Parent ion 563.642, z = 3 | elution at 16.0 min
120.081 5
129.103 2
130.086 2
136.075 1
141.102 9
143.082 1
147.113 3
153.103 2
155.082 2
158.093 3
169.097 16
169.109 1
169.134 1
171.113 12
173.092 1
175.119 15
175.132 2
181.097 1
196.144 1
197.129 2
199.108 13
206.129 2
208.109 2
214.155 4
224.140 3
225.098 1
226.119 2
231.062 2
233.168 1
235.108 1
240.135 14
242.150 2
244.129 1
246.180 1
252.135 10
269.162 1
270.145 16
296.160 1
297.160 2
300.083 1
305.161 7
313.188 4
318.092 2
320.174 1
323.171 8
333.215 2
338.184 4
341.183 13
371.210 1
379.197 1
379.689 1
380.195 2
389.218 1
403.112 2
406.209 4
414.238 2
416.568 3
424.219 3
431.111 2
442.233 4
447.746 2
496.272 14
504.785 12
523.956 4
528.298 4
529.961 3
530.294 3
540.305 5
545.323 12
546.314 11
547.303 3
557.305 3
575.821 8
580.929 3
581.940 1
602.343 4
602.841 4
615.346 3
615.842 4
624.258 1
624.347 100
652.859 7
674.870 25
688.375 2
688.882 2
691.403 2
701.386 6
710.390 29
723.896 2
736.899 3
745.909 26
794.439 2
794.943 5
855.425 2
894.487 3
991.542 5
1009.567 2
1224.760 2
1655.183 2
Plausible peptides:
  TPAATPAAPPTRPTPSR 0.99
Modified residues: none | Theoretical neutral mass: 1687.9006 Da | Bonds covered: 10 of 16 | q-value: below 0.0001 | Neutral mass: 1687.904 Da
Annotated peaks: y12++ = 624.347, y14++ = 710.390, y15++ = 745.909, y13++ = 674.870, int. PA = 169.097, b3 = 270.145, y1 = 175.119, int. PAA = 240.135, y9-NH3++ = 496.272, b4 = 341.183, b2 = 199.108, y9++ = 504.785, a2 = 171.113, b3-H2O = 252.135, int. PA-CO = 141.102, b4-H2O = 323.171, y11++ = 575.821, y14-H2O++ = 701.386, y9-NH3 = 991.542, y10++ = 540.305, y16++ iso1 = 794.943, b5 = 442.233, a4 = 313.188, y5 = 557.305, y15-H2O++ = 736.899, y16+++ iso1 = 530.294, y8-NH3 = 894.487, y1-NH3 = 158.093, y16+++ = 529.961, b5-H2O = 424.219, y16++ = 794.439, a3 = 242.150, a5 = 414.238, int. AT-H2O = 155.082, int. AAT-H2O = 226.119, y8-NH3++ = 447.746, int. AA = 143.082, b2-H2O = 181.097, int. AT = 173.092, int. AAT = 244.129, int. PPT = 296.160

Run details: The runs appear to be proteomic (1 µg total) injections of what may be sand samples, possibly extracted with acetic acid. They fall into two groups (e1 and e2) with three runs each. For digestion, trypsin was used. Fragmentation method: HCD.